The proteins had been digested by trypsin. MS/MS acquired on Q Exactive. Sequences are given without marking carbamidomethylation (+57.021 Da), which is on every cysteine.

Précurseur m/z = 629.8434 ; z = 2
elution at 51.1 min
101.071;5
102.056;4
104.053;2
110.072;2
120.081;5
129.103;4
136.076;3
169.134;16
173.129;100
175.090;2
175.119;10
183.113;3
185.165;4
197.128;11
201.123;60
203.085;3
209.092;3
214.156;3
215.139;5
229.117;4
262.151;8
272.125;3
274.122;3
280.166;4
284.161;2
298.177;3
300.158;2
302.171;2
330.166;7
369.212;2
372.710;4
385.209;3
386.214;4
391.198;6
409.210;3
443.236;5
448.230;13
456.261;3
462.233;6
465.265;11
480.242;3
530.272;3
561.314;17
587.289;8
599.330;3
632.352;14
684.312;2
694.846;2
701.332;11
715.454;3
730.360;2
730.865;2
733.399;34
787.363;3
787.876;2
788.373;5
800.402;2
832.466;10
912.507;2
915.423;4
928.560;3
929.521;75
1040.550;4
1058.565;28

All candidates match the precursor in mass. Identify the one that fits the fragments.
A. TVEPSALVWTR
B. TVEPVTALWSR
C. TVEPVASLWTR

Candidate B, TVEPVTALWSR.

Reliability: confident, 99%
Annotation: y1 +R at 175.119 | y2 +S at 262.151 | y3 +W at 448.230 | y4 +L at 561.314 | y5 +A at 632.352 | y6 +T at 733.399 | y7 +V at 832.466 | y8 +P at 929.521 | y8(2+) at 465.265 | y9 +E at 1058.565 | b2 +TV at 201.123 | b3 +E at 330.166 | y8-H2O(2+) at 456.261 | y9-H2O at 1040.550 | b2-H2O at 183.113 | b4-H2O at 409.210 | a2 at 173.129 | a3 at 302.171 | internal-PV-CO at 169.134 | internal-PV at 197.128 | internal-VE at 229.117 | internal-PVT-H2O at 280.166 | internal-PVT at 298.177 | internal-PVTA at 369.212 | immonium E at 102.056
Probably co-isolated: MAAELGVDLADVNGSGPGGR/3 at m/z 629.31, with b2 at 203.085 | b3 at 274.122 | y4 at 386.214 | y5 at 443.236 | y6 at 530.272 | y7 at 587.289 | y8 at 701.332 | b8 at 787.363 | y9 at 800.402 | y10 at 915.423